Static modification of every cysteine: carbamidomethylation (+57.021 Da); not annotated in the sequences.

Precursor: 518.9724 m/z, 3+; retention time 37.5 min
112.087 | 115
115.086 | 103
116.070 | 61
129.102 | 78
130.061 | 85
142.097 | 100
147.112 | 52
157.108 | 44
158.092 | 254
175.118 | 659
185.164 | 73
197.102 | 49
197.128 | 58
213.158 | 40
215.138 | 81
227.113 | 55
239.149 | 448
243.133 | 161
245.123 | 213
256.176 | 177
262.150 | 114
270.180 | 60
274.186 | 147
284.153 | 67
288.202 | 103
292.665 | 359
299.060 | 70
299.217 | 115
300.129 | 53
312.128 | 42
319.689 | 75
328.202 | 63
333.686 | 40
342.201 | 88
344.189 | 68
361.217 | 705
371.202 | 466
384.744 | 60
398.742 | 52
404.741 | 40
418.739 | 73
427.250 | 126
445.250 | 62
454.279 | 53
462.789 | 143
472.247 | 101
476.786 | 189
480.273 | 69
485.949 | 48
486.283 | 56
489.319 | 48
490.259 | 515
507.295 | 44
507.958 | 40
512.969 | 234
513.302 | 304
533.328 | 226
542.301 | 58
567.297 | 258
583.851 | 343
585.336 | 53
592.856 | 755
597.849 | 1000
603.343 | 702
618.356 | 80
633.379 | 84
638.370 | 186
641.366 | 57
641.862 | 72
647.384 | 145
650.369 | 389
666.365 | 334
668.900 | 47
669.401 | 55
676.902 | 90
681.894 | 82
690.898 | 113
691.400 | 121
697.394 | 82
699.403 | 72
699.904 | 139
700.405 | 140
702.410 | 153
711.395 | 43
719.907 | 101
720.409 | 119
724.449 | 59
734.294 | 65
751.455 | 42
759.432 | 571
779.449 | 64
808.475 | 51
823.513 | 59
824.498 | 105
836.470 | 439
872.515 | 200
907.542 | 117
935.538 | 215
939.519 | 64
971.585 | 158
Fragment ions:
175.118 y(1)
262.150 y(2)
361.217 y(3)
490.259 y(4)
603.343 y(5)
702.410 y(6)
759.432 y(7)
872.515 y(8)
971.585 y(9)
592.856 y(11)(2+)
650.369 y(12)(2+)
485.949 y(13)(3+)
256.176 b(2)
371.202 b(3)
292.665 b(5)(2+)
342.201 b(6)(2+)
398.742 b(7)(2+)
427.250 b(8)(2+)
476.786 b(9)(2+)
533.328 b(10)(2+)
597.849 b(11)(2+)
647.384 b(12)(2+)
690.898 b(13)(2+)
157.108 y(1)-H2O
158.092 y(1)-NH3
245.123 y(2)-NH3
344.189 y(3)-NH3
472.247 y(4)-H2O
585.336 y(5)-H2O
583.851 y(11)-H2O(2+)
641.366 y(12)-H2O(2+)
641.862 y(12)-NH3(2+)
719.907 y(13)-NH3(2+)
239.149 b(2)-NH3
567.297 b(5)-NH3
284.153 b(5)-NH3(2+)
666.365 b(6)-NH3
333.686 b(6)-NH3(2+)
779.449 b(7)-NH3
836.470 b(8)-NH3
418.739 b(8)-NH3(2+)
935.538 b(9)-NH3
681.894 b(13)-H2O(2+)
512.969 precursor-H2O(3+)
513.302 precursor-NH3(3+)
185.164 internal VL-CO
213.158 internal VL
215.138 internal LE-CO
243.133 internal LE
270.180 internal VLG
112.087 Imm-R-NH3
486.283 y(13)(3+) iso1
691.400 b(13)(2+) iso1
720.409 y(13)-NH3(2+) iso1
Putative peptide: VRDGRVLGVLEVSR
Conf.: 99%
Elemental formula: C66H119N23O20
Theoretical neutral mass: 1553.9002 Da
Error: -3.1 ppm
Bond coverage: 12 of 13
From protein: Integrin-linked kinase-associated serine/threonine phosphatase 2C (ILKAP, Q9H0C8)
Residues: 278-291
Neutral mass: 1553.895 Da
Order not fixed by the main ion series: G4-R5

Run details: The sample under study is from Homo sapiens. Precursors were fragmented using HCD.